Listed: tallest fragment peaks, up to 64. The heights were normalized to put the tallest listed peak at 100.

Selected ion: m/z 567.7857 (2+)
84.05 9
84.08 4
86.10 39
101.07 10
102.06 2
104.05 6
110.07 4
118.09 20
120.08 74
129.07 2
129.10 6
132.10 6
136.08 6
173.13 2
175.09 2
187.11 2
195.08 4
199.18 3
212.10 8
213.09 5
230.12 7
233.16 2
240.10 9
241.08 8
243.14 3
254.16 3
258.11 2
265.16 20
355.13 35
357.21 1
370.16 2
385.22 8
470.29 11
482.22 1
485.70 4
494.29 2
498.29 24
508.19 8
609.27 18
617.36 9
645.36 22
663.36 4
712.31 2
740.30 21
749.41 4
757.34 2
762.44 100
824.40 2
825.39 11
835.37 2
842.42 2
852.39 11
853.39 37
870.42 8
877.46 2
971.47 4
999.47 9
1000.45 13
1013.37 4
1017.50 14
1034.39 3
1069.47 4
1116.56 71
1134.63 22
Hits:
- QEDPRMLFV: high
Error: +2.6 ppm
Explained intensity: 68%
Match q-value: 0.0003
Protein: Ribosomal protein S6 kinase delta-1 (RPS6KC1, Q96S38)
Residues: 770-778
Protein's organism: Homo sapiens
Peak assignments: 118.09 = y_1+, 265.16 = y_2+, 762.44 = y_6+, 877.46 = y_7+, 258.11 = b_2+, 757.34 = b_6+, 870.42 = b_7+, 1017.50 = b_8+, 240.10 = b_2-H2O+, 241.08 = b_2-NH3+, 355.13 = b_3-H2O+, 609.27 = b_5-NH3+, 740.30 = b_6-NH3+, 370.16 = b_6-H2O++, 853.39 = b_7-NH3+, 999.47 = b_8-H2O+, 1000.45 = b_8-NH3+, 101.07 = a_1+, 230.12 = a_2+, 842.42 = a_7+, 213.09 = int DP, 254.16 = int PR, 498.29 = int PRML, 645.36 = int PRMLF, 84.05 = Imm-E-H2O, 86.10 = Imm-L/I, 102.06 = Imm-E, 104.05 = Imm-M, 120.08 = Imm-F

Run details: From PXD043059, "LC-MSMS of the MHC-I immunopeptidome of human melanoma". Material from Homo sapiens was analysed. The sample: extract: MHC class I immunoprecipitated peptides. No digest: the peptides were measured without adding a protease. These spectra were measured on orbitrap.